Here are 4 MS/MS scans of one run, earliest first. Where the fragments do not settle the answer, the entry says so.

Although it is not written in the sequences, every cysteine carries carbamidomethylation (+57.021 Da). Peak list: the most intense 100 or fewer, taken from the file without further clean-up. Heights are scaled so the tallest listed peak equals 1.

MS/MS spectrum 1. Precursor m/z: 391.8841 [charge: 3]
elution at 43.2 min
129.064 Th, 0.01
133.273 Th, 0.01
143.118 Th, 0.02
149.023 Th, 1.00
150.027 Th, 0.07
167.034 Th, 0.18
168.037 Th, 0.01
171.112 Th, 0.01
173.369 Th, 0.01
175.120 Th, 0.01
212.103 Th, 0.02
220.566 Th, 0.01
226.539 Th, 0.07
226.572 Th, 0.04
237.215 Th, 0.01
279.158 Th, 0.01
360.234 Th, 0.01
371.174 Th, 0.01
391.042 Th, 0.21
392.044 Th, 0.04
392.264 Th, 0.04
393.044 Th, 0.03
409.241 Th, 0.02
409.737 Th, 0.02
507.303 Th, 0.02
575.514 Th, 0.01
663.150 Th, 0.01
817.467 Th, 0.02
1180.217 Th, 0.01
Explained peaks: y1 +R (175.120), y3 +GK (360.234), y4 +F (507.303), y7 +PNV (817.467), y7^2 (409.241), b2 +AG (129.064)
Candidates: {"AGLDPNVFGKR": "90%"}
Modifications: none; Calculated monoisotopic mass: 1172.6302 Da; Precursor error: +0.2 ppm; Explained intensity: 5%; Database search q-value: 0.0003

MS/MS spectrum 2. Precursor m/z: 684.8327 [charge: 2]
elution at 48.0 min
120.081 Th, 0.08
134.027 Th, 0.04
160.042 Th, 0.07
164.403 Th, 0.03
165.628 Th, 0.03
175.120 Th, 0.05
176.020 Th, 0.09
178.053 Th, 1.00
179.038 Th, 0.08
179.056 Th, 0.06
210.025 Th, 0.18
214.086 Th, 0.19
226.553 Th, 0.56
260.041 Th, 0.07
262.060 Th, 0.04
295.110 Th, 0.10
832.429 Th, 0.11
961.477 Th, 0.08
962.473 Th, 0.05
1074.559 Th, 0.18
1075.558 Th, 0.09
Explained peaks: y1 +R (175.120), y8 (832.429), y9 +E (961.477), y10 +I (1074.559), b2 +FM[Oxidation] (295.110), imm(F) (120.081), y9 isotope (962.473), y10 isotope (1075.558)
Candidates: {"FM[Oxidation]IETNAGNTVR": "90%"}
Modifications: oxidation on M2; Calculated monoisotopic mass: 1367.6503 Da; Precursor error: +0.4 ppm; Explained intensity: 23%; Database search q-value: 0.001

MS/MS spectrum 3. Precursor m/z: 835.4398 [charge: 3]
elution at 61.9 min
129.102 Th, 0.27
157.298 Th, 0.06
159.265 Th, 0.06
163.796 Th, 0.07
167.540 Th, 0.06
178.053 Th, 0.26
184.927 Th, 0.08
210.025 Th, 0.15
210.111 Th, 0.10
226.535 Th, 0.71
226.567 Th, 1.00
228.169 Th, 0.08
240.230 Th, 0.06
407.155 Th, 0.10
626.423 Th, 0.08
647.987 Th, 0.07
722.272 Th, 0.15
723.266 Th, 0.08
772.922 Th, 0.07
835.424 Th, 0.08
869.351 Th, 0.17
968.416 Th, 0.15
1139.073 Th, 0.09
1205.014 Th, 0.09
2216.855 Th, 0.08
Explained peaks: y6 (722.272), y7 +F (869.351), y8 +V (968.416), y21^2 (1139.073), b2 +KV (228.169), b6 (626.423), y1-H2O (129.102)
Candidates: {"KVIITAPAKGEDITVVFGCNEDK": "60%"}

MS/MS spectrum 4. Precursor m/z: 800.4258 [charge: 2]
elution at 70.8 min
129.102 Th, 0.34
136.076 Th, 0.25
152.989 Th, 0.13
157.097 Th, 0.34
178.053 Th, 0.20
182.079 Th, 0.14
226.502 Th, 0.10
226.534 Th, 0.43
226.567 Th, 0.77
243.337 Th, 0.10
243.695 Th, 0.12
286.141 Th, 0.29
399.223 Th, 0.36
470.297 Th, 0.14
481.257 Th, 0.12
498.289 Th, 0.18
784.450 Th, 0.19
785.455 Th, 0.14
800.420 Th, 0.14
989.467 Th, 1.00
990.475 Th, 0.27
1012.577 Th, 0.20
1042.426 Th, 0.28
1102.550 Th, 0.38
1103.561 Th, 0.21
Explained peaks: y9 (989.467), y10 +I (1102.550), b2 +GV (157.097), b3 +E (286.141), b4 +L (399.223), b5 +V (498.289), a2 (129.102), a5 (470.297), precursor^2 (800.420), y9 isotope (990.475), y10 isotope (1103.561)
Candidates: {"GVELVIPTDAVCAQK": "90%"}
Modifications: only the fixed ones; Calculated monoisotopic mass: 1598.8338 Da; Precursor error: +2.0 ppm; Explained intensity: 54%; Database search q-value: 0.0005

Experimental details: In terms of species, the sample is from Fervidobacterium changbaicum. Sample conditions: strain: CBS-1; genome: CP026721. The sample was digested using trypsin. Measurements were performed with Orbitrap Exploris 480 as the instrument.